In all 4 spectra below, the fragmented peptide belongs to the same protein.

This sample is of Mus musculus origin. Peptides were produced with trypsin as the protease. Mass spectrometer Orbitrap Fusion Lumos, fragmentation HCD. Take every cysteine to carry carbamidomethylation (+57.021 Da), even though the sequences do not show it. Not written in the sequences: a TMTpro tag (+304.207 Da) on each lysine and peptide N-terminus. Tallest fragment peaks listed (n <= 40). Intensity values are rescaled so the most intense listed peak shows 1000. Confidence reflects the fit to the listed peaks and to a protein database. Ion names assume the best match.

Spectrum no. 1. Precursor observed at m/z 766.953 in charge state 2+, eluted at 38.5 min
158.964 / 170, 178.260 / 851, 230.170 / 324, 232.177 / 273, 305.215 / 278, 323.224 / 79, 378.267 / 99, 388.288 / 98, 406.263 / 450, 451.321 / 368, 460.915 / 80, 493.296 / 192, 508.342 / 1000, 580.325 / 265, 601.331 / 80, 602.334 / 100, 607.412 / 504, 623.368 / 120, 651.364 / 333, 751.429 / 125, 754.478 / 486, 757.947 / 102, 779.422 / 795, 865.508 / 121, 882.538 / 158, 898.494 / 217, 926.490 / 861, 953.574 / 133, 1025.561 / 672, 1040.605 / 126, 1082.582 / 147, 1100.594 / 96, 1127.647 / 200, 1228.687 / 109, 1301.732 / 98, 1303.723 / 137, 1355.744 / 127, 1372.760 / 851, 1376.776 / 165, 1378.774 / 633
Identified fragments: 508.34: y2, 926.49: b6, 779.42: b5, 1025.56: b7, 607.41: y3, 754.48: y4, 406.26: b1, 451.32: y1, 651.36: b4, 305.22: whole tag, 580.33: b3, 898.49: a6, 1127.65: y8, 493.30: b2, 882.54: y5, 1082.58: b8, 953.57: y6, 1040.61: y7, 751.43: a5, 865.51: y5-NH3, 623.37: a4, 757.95: precursor-H2O^2, 378.27: a1
Proposed peptide: TSSAQFVGK
Estimated confidence: very high

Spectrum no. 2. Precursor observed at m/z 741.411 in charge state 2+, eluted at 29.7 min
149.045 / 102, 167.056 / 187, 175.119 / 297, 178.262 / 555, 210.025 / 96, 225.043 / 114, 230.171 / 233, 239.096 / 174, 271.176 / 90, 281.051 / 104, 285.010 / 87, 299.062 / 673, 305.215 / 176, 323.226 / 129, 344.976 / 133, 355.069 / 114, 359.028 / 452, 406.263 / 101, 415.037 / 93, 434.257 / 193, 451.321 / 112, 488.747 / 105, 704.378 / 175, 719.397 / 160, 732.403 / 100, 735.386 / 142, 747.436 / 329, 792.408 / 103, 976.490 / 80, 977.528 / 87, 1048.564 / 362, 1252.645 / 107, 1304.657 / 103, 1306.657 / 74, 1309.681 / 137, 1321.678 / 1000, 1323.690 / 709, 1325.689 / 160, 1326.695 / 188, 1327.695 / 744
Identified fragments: 1048.56: y10, 747.44: y7, 175.12: y1, 434.26: b1, 305.22: whole tag, 735.39: b4, 792.41: b5, 406.26: a1, 732.40: precursor-H2O^2, 271.18: y2-NH3, 977.53: y9, 976.49: b7-H2O
Proposed peptide: EATEGTTVTLR
Estimated confidence: very high

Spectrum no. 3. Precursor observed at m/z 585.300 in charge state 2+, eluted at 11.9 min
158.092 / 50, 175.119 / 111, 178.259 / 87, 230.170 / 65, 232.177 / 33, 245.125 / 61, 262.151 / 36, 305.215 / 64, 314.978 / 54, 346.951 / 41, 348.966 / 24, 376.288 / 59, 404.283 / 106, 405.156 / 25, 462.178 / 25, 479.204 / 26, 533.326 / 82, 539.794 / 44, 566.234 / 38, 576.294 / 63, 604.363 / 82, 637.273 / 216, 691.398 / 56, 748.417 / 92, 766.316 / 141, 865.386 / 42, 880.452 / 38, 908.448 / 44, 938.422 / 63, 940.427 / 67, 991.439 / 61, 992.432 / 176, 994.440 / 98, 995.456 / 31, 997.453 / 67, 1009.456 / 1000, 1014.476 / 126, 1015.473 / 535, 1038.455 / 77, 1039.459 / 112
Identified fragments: 637.27: y6, 766.32: y7, 175.12: y1, 404.28: b1, 748.42: b5, 533.33: b2, 604.36: b3, 305.22: whole tag, 576.29: precursor-H2O^2, 245.13: y2-NH3, 376.29: a1, 691.40: b4, 158.09: y1-NH3, 908.45: b6, 880.45: a6, 566.23: y5, 262.15: y2, 479.20: y4, 405.16: y3-NH3, 462.18: y4-NH3
Proposed peptide: VEASGCSR
Estimated confidence: very high

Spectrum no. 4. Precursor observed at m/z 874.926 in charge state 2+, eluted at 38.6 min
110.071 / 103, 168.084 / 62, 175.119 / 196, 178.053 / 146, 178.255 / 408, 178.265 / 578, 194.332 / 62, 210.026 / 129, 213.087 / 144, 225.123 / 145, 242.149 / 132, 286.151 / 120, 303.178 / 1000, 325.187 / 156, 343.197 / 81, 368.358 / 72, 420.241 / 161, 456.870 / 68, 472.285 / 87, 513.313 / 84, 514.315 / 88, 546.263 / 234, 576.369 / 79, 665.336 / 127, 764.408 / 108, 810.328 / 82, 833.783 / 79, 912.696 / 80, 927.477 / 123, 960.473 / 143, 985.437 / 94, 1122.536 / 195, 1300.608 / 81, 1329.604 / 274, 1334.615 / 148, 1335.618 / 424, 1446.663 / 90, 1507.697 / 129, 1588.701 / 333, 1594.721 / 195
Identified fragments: 303.18: y2, 1329.60: y12, 546.26: y5, 175.12: y1, 420.24: b1, 665.34: b4, 927.48: b6, 286.15: y2-NH3, 764.41: b5, 985.44: y8, 1446.66: b11
Proposed peptide: DSGTVYFEAGDQR
Estimated confidence: very high

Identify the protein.
Obscurin (Obscn, A2AAJ9).